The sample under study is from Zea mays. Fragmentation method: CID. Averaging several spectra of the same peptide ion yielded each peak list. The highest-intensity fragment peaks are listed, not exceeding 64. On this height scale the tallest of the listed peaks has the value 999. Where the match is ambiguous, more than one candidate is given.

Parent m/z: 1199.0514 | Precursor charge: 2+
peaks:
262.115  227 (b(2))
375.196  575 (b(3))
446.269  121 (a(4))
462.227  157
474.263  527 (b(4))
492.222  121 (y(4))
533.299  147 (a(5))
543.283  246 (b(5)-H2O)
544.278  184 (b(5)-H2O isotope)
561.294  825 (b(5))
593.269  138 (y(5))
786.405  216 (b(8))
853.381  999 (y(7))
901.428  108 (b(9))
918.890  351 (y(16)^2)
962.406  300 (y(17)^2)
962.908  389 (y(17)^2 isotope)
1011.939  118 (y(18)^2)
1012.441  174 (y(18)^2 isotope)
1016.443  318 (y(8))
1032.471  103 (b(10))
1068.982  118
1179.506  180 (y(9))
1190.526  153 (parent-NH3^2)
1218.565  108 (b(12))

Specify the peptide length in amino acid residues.
21 residues in total.

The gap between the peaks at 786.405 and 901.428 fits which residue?
Between the peaks lies a gap of 115.023, matching aspartate (D), for which the residue mass is 115.027.

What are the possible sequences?
FNIVSPGADMSVYYPYTETDK
How sure: very high

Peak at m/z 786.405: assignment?
The ion b(8) accounts for m/z 786.405: the first 8 residues (FNIVSPGA), charge 1+.

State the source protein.
Sucrose synthase 1 (SH-1, P04712), residues 516 to 536.

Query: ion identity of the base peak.
For m/z 853.381, the assignment is y(7): the last 7 residues (PYTETDK), charge 1+.

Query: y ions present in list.
y4, y5, y7, y8, y9, y16, y17 and y18.